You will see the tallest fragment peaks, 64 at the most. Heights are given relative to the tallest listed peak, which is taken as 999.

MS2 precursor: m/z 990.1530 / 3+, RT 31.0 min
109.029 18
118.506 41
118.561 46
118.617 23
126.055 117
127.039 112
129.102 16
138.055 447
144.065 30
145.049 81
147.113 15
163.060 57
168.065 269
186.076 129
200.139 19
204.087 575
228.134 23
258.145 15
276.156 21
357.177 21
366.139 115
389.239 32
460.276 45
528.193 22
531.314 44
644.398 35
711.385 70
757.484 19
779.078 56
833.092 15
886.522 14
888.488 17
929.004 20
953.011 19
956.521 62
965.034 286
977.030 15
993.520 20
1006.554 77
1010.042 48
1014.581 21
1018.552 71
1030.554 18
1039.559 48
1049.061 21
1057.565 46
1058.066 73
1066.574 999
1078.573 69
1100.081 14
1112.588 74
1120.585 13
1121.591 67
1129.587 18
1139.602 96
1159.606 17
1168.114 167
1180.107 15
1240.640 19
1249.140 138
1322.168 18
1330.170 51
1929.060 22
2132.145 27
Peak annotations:
- 147.113: y1
- 276.156: y2
- 389.239: y3
- 460.276: y4
- 531.314: y5
- 644.398: y6
- 757.484: y7
- 886.522: y8
- 1014.581: y9
- 228.134: b2
- 357.177: b3
- 129.102: y1-H2O
- 258.145: y2-H2O
- 200.139: a2
- 138.055: HexNAc fragment oxonium
- 144.065: HexNAc fragment oxonium
- 168.065: HexNAc-2H2O oxonium
- 186.076: HexNAc-H2O oxonium
- 204.087: HexNAc oxonium
- 366.139: HexHexNAc oxonium
- 528.193: Hex2HexNAc oxonium
- 711.385: Y1^3+
- 779.078: Y2^3+
- 833.092: Y3^3+
- 965.034: Y0^2+
- 1066.574: Y1^2+
- 1139.602: Y1+Fuc^2+
- 1168.114: Y2^2+
- 1249.140: Y3^2+
- 1330.170: Y4^2+
- 1929.060: Y0
- 2132.145: Y1
Plausible peptides:
1. NLEKN[Glycan:HexNAc2Hex3Fuc1]STKQEILAALEK isolated at M+1 (90%)
PTMs: an N-glycan of composition HexNAc2Hex3Fuc1 on N5
Calculated monoisotopic mass: 2966.4330 Da
Matched intensity: 74%
Bonds covered: 11 of 16
Protein: Prosaposin (PSAP, P07602)
Position in protein: 422-438
Organism: Homo sapiens
Order taken from the database: N1-L2, K4-K8

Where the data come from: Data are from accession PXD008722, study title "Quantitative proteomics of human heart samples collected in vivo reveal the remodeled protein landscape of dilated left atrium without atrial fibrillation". Source organism: Homo sapiens. Recorded for this sample: material: right atrium biopsy; clinical group: mitral valve regurgitation; fraction: 8. Peptides were generated by digestion with trypsin. Instrument used: Q Exactive. Fragmentation used: HCD.